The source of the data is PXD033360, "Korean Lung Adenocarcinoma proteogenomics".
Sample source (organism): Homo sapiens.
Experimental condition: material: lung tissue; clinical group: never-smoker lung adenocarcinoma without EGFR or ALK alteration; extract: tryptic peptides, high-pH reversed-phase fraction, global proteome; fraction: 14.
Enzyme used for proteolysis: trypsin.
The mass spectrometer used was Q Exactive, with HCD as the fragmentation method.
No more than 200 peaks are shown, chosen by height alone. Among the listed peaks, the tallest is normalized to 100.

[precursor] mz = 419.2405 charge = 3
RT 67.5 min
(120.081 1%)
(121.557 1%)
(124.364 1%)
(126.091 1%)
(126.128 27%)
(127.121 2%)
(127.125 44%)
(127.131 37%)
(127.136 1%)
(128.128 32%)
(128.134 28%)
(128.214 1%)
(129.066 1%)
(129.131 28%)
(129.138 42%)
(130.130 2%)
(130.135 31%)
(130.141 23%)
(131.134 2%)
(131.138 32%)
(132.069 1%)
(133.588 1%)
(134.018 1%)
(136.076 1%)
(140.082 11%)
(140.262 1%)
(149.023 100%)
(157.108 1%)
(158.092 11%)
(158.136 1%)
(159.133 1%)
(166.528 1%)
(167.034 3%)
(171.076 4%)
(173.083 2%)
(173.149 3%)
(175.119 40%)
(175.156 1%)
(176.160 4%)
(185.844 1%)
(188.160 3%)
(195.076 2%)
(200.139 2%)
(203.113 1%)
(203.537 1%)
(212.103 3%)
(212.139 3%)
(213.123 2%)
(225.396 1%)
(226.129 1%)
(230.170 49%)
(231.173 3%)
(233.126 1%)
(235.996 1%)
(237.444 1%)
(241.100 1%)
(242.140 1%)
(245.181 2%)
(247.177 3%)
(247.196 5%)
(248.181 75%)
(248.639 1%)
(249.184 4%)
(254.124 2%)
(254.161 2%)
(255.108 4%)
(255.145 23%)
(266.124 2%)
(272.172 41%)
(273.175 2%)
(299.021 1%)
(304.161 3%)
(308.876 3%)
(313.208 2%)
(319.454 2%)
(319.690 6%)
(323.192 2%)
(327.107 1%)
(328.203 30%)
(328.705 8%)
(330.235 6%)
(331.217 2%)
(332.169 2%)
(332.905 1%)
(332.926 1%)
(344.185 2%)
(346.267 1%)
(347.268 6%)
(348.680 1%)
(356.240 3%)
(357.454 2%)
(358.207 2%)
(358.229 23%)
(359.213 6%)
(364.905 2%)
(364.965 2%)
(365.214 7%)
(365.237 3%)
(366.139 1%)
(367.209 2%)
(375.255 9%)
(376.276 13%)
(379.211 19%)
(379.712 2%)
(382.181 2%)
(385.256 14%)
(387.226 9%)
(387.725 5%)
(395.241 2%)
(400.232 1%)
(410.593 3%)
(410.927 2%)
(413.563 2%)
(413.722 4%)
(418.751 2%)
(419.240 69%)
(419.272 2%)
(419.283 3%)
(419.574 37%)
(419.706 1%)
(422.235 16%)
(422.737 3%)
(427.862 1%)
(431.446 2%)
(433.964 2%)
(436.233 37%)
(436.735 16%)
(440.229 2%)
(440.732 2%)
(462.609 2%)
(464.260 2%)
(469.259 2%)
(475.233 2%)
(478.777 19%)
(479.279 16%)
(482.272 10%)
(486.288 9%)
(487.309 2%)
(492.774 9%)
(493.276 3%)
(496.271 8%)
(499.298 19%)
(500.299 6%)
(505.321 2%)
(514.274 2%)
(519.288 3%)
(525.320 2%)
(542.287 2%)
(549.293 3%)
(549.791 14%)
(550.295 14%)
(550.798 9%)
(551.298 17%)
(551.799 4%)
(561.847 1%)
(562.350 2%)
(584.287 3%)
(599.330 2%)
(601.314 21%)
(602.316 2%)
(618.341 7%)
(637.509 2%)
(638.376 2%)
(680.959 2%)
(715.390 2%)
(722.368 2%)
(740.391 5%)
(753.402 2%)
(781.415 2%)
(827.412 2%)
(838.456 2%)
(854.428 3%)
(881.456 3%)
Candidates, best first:
  (tmt)-QQDRNIPR: 99%
Modified residues: a TMT 6/10/11-plex tag on the N-terminus
Molecular formula: C49[13C]4H91N18[15N]O16
Precursor mass error: +0.1 ppm
Backbone bonds with an ion: 7 of 7
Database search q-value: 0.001
From protein: DnaJ homolog subfamily B member 11 (DNAJB11, Q9UBS4)
Residues: 123-130
Peak annotations: reporter = 126.13, reporter = 127.12, reporter = 127.13, reporter = 127.13, reporter = 127.14, reporter = 128.13, reporter = 128.13, reporter = 129.13, reporter = 129.14, reporter = 130.13, reporter = 130.14, reporter = 130.14, reporter = 131.13, reporter = 131.14, y_1-H2O = 157.11, y_1-NH3 = 158.09, y_1 = 175.12, whole tag = 230.17, whole tag+i = 231.17, y_2-H2O = 254.16, y_2-NH3 = 255.15, y_2 = 272.17, y_2+i = 273.18, y_5-NH3^2 = 319.69, y_5^2 = 328.20, y_5^2+i = 328.71, a_1 = 330.24, b_1 = 358.23, b_4^2 = 379.21, b_4^2+i = 379.71, y_3 = 385.26, precursor-NH3^3 = 413.56, precursor^3 = 419.24, precursor^3+i = 419.57, b_5^2 = 436.23, b_5^2+i = 436.74, b_2-NH3 = 469.26, y_4-NH3 = 482.27, b_2 = 486.29, b_6^2 = 492.77, b_6^2+i = 493.28, y_4 = 499.30, y_4+i = 500.30, b_3-NH3 = 584.29, b_3 = 601.31, b_3+i = 602.32, y_5-NH3 = 638.38, b_4-NH3 = 740.39, y_6-NH3 = 753.40, b_5-NH3 = 854.43, y_7-NH3 = 881.46